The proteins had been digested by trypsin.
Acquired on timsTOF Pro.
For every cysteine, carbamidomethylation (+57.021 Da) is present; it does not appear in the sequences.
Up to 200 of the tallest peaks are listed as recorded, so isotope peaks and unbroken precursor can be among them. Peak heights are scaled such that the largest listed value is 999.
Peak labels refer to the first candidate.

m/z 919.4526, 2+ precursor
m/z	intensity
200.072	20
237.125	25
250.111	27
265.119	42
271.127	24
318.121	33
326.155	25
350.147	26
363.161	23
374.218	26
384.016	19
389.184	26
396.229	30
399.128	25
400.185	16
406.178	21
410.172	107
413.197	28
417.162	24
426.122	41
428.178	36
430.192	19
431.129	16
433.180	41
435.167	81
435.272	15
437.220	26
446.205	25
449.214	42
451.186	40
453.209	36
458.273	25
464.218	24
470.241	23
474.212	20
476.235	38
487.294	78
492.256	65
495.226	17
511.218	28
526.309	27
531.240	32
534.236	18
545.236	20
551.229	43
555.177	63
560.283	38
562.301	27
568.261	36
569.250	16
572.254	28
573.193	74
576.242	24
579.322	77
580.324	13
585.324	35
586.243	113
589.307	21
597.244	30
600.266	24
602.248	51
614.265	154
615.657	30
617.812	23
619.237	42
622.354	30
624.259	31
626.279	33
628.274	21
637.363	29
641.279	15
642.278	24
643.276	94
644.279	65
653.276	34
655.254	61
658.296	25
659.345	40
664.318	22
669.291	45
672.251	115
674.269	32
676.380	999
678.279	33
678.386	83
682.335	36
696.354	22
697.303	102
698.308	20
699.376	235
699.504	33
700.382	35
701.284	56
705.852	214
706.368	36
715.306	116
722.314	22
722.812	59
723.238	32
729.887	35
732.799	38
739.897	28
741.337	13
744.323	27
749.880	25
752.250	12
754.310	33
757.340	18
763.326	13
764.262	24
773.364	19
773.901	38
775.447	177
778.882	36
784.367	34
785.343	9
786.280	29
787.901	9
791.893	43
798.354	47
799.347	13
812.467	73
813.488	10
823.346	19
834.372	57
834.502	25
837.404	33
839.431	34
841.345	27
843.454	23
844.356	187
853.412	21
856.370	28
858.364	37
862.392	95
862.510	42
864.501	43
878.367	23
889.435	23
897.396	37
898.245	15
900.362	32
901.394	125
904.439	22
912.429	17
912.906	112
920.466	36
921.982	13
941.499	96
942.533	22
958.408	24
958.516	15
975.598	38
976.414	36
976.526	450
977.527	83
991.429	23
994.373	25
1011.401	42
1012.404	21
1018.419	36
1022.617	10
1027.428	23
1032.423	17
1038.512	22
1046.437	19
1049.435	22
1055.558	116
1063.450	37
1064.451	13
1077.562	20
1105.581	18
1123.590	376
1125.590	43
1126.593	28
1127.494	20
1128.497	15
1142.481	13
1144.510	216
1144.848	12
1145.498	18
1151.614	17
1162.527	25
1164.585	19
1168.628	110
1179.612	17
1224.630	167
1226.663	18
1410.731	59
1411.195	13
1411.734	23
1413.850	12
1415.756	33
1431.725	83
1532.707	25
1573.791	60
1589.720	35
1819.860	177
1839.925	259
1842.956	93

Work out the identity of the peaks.
237.13	a2
265.12	b2
389.18	int PGSF
400.19	a3
410.17	b3-18
428.18	b3
435.27	y3
562.30	y11(2+)
579.32	y5
580.32	y5 isotope
614.27	b4
659.35	y6-17
676.38	y6
697.30	b5-18
698.31	b5-18 isotope
705.85	y13(2+)
715.31	b5
775.45	y7
778.88	y14-17(2+)
844.36	b6-18
862.39	b6
901.39	b7-18
958.41	b8-18
958.52	y10-18
976.41	b8
976.53	y10
977.53	y10 isotope
1063.45	b9
1064.45	b9 isotope
1105.58	y11-18
1123.59	y11
1144.51	b10-18
1162.53	b10
1224.63	y12
1410.73	y13
1411.73	y13 isotope
1532.71	b14-18
1573.79	y14

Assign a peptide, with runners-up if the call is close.
YTYWTFGGSVPGSFIR - 0.99

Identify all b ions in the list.
b2, b3, b4, b5, b6, b8, b9 and b10.